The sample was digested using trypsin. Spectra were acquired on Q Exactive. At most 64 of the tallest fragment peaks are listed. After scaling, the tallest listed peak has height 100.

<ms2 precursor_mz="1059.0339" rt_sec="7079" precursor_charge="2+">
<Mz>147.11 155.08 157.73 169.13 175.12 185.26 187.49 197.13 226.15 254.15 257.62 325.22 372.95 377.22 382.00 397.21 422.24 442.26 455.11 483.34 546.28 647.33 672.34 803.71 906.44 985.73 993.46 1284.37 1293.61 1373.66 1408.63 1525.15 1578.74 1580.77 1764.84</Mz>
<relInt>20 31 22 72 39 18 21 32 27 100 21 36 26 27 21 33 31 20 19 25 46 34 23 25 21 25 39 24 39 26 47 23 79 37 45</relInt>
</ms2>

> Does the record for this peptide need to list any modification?
Nope.

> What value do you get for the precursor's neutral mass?
Using (m/z − 1.00728) × 2, the mass is 2116.053 Da.

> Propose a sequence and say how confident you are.
VGPVSVGIDATQSSFQFYSK (confidence 99%)

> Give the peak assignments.
y1 (147.11); y3 (397.21); y5 (672.34); y7 (906.44); y8 (993.46); y11 (1293.61); y12 (1408.63); y14 (1578.74); y16 (1764.84); b3 (254.15); b5-18 (422.24); a3 (226.15); internal GP (155.08); internal PV-28 (169.13); internal PV (197.13)

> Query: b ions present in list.
b3.